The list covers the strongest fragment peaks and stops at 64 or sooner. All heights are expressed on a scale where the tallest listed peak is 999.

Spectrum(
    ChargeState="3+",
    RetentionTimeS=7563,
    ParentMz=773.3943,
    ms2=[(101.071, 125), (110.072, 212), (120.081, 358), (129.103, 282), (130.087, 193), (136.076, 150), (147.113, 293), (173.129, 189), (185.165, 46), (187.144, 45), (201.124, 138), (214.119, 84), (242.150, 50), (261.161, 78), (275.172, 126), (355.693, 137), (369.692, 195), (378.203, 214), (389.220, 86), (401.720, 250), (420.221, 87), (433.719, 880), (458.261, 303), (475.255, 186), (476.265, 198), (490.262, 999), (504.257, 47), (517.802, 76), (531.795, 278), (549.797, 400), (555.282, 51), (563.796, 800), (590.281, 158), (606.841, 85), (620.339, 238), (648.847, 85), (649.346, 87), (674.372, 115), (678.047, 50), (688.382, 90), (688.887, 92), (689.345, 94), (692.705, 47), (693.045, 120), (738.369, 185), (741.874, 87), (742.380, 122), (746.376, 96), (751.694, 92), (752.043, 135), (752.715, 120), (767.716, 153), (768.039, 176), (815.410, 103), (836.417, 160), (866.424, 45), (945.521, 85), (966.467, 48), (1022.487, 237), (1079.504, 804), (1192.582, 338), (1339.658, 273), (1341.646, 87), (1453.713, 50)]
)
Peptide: TVRM[+15.9949]PHQLFIGGEFVDAEGAK - 99%
Modifications: oxidation on M4
Chemical formula: C103H160N28O31S
Mass error: +3.7 ppm
Bond coverage: 14 of 20
Protein: Cytosolic 10-formyltetrahydrofolate dehydrogenase (ALDH1L1, O75891)
Protein's organism: Homo sapiens
Neutral mass: 2317.161 Da
Annotation: 147.113 is y1; 275.172 is y3; 475.255 is y5; 590.281 is y6; 689.345 is y7; 836.417 is y8; 1022.487 is y10; 1079.504 is y11; 1192.582 is y12; 1339.658 is y13; 201.124 is b2; 504.257 is b4; 738.369 is b6; 369.692 is b6++; 866.424 is b7; 433.719 is b7++; 490.262 is b8++; 563.796 is b9++; 620.339 is b10++; 648.847 is b11++; 741.874 is b13++; 815.410 is b14++; 129.103 is y1-H2O; 130.087 is y1-NH3; 674.372 is b6-CH4SO; 555.282 is b9-NH3++; 173.129 is a2; 476.265 is a4; 767.716 is prec-NH3+++; 242.150 is internal-QL; 261.161 is internal-LF; 389.220 is internal-QLF; 101.071 is Imm-Q; 110.072 is Imm-H; 120.081 is Imm-F; 649.346 is b11++ iso1; 742.380 is b13++ iso1

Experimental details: Sample: Homo sapiens. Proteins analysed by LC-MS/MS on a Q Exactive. The protease used was trypsin. MS/MS fragmentation: HCD.